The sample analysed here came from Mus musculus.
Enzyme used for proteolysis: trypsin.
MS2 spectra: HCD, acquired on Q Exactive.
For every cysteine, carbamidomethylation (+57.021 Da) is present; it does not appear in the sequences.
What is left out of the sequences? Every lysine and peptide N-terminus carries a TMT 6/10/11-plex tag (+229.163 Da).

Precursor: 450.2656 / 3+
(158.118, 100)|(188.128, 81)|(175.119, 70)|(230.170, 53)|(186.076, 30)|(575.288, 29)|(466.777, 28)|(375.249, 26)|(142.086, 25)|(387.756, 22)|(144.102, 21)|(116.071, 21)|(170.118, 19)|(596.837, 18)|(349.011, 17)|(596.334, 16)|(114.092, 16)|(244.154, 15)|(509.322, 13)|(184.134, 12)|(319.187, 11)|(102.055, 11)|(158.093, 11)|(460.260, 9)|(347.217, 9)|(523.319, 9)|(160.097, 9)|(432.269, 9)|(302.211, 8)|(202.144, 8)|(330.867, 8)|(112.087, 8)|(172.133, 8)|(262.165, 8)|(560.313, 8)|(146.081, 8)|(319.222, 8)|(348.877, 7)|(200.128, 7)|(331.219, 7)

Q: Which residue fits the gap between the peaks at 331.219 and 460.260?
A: It works out to 129.041, which fits glutamate (E) (residue mass 129.043).

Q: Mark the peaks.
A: y1 (175.119), tag ion (230.170), b3 (575.288), b4++ (466.777), y4++ (387.756), imm. E (102.055), y1-NH3 (158.093), b2 (460.260), b5++ (523.319), a2 (432.269), imm. R-NH3 (112.087), b1 (331.219)

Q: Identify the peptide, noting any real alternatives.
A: TEDKIER (confident, 99%)

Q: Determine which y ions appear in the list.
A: y1 and y4.

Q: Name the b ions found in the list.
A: b1, b2, b3, b4 and b5.

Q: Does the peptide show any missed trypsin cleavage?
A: 1; cleavage was missed after K4.

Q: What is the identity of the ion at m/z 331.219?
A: The peak at m/z 331.219 is b1: the first residue (T), charge 1+.